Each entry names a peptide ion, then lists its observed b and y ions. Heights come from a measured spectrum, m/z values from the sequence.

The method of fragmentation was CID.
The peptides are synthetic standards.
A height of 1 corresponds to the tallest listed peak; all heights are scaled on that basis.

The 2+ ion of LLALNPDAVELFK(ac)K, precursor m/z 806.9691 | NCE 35
1. 298.213|0.07 "b(3)"
2. 317.218|0.02 "y(2)"
3. 411.297|0.05 "b(4)"
4. 464.287|0.05 "y(3)"
5. 525.340|0.12 "b(5)"
6. 544.803|0.04 "y(9)(2+)"
7. 577.371|0.05 "y(4)"
8. 601.824|0.02 "y(10)(2+)"
9. 658.366|0.03 "y(11)(2+)"
10. 693.885|0.06 "y(12)(2+)"
11. 706.413|0.08 "y(5)"
12. 737.419|0.02 "b(7)"
13. 750.427|0.04 "y(13)(2+)"
14. 876.519|0.03 "y(7)"
15. 907.525|0.03 "b(9)"
16. 991.546|0.03 "y(8)"
17. 1036.567|0.03 "b(10)"
18. 1088.599|1.00 "y(9)"
19. 1149.651|0.02 "b(11)"
20. 1202.642|0.33 "y(10)"
21. 1296.720|0.02 "b(12)"
22. 1315.726|0.06 "y(11)"
23. 1386.763|0.05 "y(12)"
24. 1466.825|0.03 "b(13)"

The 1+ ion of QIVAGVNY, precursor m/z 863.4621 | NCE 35
1. 296.124|0.13 "y(2)"
2. 341.218|0.08 "b(3)"
3. 395.193|0.31 "y(3)"
4. 412.255|0.13 "b(4)"
5. 452.214|0.87 "y(4)"
6. 469.277|0.21 "b(5)"
7. 523.251|0.93 "y(5)"
8. 568.345|1.00 "b(6)"
9. 622.320|0.57 "y(6)"
10. 682.388|0.68 "b(7)"
11. 735.404|0.04 "y(7)"

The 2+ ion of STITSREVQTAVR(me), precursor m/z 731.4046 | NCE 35
1. 288.203|0.02 "y(2)"
2. 302.171|0.02 "b(3)"
3. 359.240|0.04 "y(3)"
4. 403.219|0.01 "b(4)"
5. 460.288|0.06 "y(4)"
6. 486.783|0.01 "y(8)(2+)"
7. 490.251|0.03 "b(5)"
8. 501.764|0.02 "b(9)(2+)"
9. 530.299|0.07 "y(9)(2+)"
10. 552.288|0.03 "b(10)(2+)"
11. 580.823|0.03 "y(10)(2+)"
12. 588.346|0.08 "y(5)"
13. 637.365|0.02 "y(11)(2+)"
14. 646.352|0.06 "b(6)"
15. 687.415|1.00 "y(6)"
16. 775.394|0.04 "b(7)"
17. 816.457|0.18 "y(7)"
18. 874.463|0.05 "b(8)"
19. 972.559|0.01 "y(8)"
20. 1002.521|0.08 "b(9)"
21. 1059.591|0.02 "y(9)"
22. 1103.569|0.02 "b(10)"
23. 1174.606|0.11 "b(11)"
24. 1273.722|0.31 "y(11)"

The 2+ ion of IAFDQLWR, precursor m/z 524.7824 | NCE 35
1. 175.119|0.06 "y(1)"
2. 185.128|0.17 "b(2)"
3. 332.197|0.04 "b(3)"
4. 361.198|0.25 "y(2)"
5. 432.722|0.53 "y(6)(2+)"
6. 447.224|0.09 "b(4)"
7. 468.240|0.05 "y(7)(2+)"
8. 474.282|0.14 "y(3)"
9. 575.282|0.06 "b(5)"
10. 602.341|0.18 "y(4)"
11. 688.366|0.13 "b(6)"
12. 717.368|0.27 "y(5)"
13. 864.436|1.00 "y(6)"
14. 874.446|0.09 "b(7)"
15. 935.473|0.15 "y(7)"

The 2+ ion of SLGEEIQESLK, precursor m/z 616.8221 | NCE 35
1. 201.123|0.11 "b(2)"
2. 258.145|0.04 "b(3)"
3. 260.197|0.03 "y(2)"
4. 347.229|0.10 "y(3)"
5. 359.211|0.03 "y(6)(2+)"
6. 387.187|0.09 "b(4)"
7. 423.732|0.01 "y(7)(2+)"
8. 476.271|0.21 "y(4)"
9. 488.253|0.02 "y(8)(2+)"
10. 516.230|0.23 "b(5)"
11. 573.306|0.08 "y(10)(2+)"
12. 604.330|0.36 "y(5)"
13. 629.314|0.06 "b(6)"
14. 717.414|0.32 "y(6)"
15. 757.373|0.08 "b(7)"
16. 846.457|0.47 "y(7)"
17. 886.415|0.08 "b(8)"
18. 973.447|0.04 "b(9)"
19. 975.499|0.09 "y(8)"
20. 1032.521|1.00 "y(9)"
21. 1086.531|0.05 "b(10)"

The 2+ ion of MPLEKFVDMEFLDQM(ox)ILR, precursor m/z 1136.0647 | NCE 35
1. 471.227|0.18 "b(4)"
2. 548.323|0.06 "y(4)"
3. 599.322|0.18 "b(5)"
4. 676.381|0.45 "y(5)"
5. 746.391|0.18 "b(6)"
6. 791.408|0.27 "y(6)"
7. 845.459|0.30 "b(7)"
8. 862.407|0.03 "b(14)(2+)"
9. 900.955|0.09 "y(14)(2+)"
10. 904.492|0.21 "y(7)"
11. 960.486|0.79 "b(8)"
12. 965.476|0.30 "y(15)(2+)"
13. 992.467|0.09 "b(16)(2+)"
14. 1049.009|0.03 "b(17)(2+)"
15. 1051.560|0.39 "y(8)"
16. 1070.544|0.21 "y(17)(2+)"
17. 1091.526|0.42 "b(9)"
18. 1180.603|0.30 "y(9)"
19. 1220.569|0.39 "b(10)"
20. 1311.644|1.00 "y(10)"
21. 1367.637|0.18 "b(11)"
22. 1426.671|0.48 "y(11)"
23. 1480.721|0.27 "b(12)"
24. 1525.739|0.52 "y(12)"
25. 1595.748|0.52 "b(13)"
26. 1672.807|0.52 "y(13)"
27. 1723.807|0.06 "b(14)"
28. 1800.902|0.12 "y(14)"
29. 1929.945|0.06 "y(15)"
30. 1983.927|0.06 "b(16)"

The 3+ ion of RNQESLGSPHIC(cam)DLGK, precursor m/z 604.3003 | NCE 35
1. 204.134|0.04 "y(2)"
2. 264.630|0.01 "b(4)(2+)"
3. 317.218|0.35 "y(3)"
4. 399.210|0.01 "b(3)"
5. 421.713|0.08 "y(7)(2+)"
6. 432.245|0.01 "y(4)"
7. 470.239|0.27 "y(8)(2+)"
8. 513.755|0.02 "y(9)(2+)"
9. 528.253|0.06 "b(4)"
10. 542.266|0.05 "y(10)(2+)"
11. 553.771|0.20 "b(10)(2+)"
12. 592.276|0.22 "y(5)"
13. 598.808|0.03 "y(11)(2+)"
14. 610.313|0.06 "b(11)(2+)"
15. 615.284|0.05 "b(5)"
16. 642.324|0.03 "y(12)(2+)"
17. 690.328|0.03 "b(12)(2+)"
18. 705.360|0.14 "y(6)"
19. 706.846|0.03 "y(13)(2+)"
20. 728.369|0.06 "b(6)"
21. 747.841|1.00 "b(13)(2+)"
22. 785.390|0.09 "b(7)"
23. 804.383|0.11 "b(14)(2+)"
24. 827.896|0.02 "y(15)(2+)"
25. 832.894|0.19 "b(15)(2+)"
26. 842.419|0.10 "y(7)"
27. 872.422|0.22 "b(8)"
28. 939.472|0.10 "y(8)"
29. 969.475|0.02 "b(9)"
30. 1083.525|0.02 "y(10)"
31. 1106.534|0.01 "b(10)"

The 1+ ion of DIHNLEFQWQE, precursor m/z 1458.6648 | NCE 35
1. 462.198|0.06 "y(3)"
2. 480.220|0.18 "b(4)"
3. 590.257|0.03 "y(4)"
4. 593.304|0.32 "b(5)"
5. 722.347|0.71 "b(6)"
6. 869.415|0.56 "b(7)"
7. 979.452|0.12 "y(7)"
8. 997.474|1.00 "b(8)"
9. 1093.495|0.09 "y(8)"
10. 1183.553|0.71 "b(9)"
11. 1230.554|0.29 "y(9)"
12. 1311.612|0.24 "b(10)"
13. 1343.638|0.50 "y(10)"

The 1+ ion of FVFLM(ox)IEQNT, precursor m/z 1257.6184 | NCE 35
1. 507.297|0.03 "b(4)"
2. 604.294|0.03 "y(5)"
3. 654.332|0.12 "b(5)"
4. 751.329|0.06 "y(6)"
5. 767.416|0.29 "b(6)"
6. 864.413|0.08 "y(7)"
7. 896.459|0.43 "b(7)"
8. 1011.482|0.08 "y(8)"
9. 1024.517|0.62 "b(8)"
10. 1110.550|0.04 "y(9)"
11. 1138.560|1.00 "b(9)"

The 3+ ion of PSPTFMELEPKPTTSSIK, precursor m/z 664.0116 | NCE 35
1. 479.782|0.06 "y(9)(2+)"
2. 600.845|0.05 "y(11)(2+)"
3. 629.313|0.02 "b(11)(2+)"
4. 730.887|0.04 "y(13)(2+)"
5. 733.409|0.02 "y(7)"
6. 790.344|0.01 "b(7)"
7. 804.421|0.06 "y(14)(2+)"
8. 854.945|0.05 "y(15)(2+)"
9. 861.504|0.01 "y(8)"
10. 865.919|0.12 "b(16)(2+)"
11. 903.428|1.00 "b(8)"
12. 946.987|0.11 "y(17)(2+)"
13. 958.557|0.03 "y(9)"
14. 1032.471|0.01 "b(9)"

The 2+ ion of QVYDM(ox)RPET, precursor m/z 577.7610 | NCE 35
1. 228.134|0.16 "b(2)"
2. 346.161|0.52 "y(3)"
3. 382.666|0.10 "y(6)(2+)"
4. 391.198|0.10 "b(3)"
5. 464.197|1.00 "y(7)(2+)"
6. 502.262|0.61 "y(4)"
7. 506.225|0.23 "b(4)"
8. 513.732|0.06 "y(8)(2+)"
9. 518.232|0.77 "b(8)(2+)"
10. 649.297|0.45 "y(5)"
11. 653.260|0.03 "b(5)"
12. 764.324|0.52 "y(6)"
13. 809.361|0.10 "b(6)"
14. 927.388|0.61 "y(7)"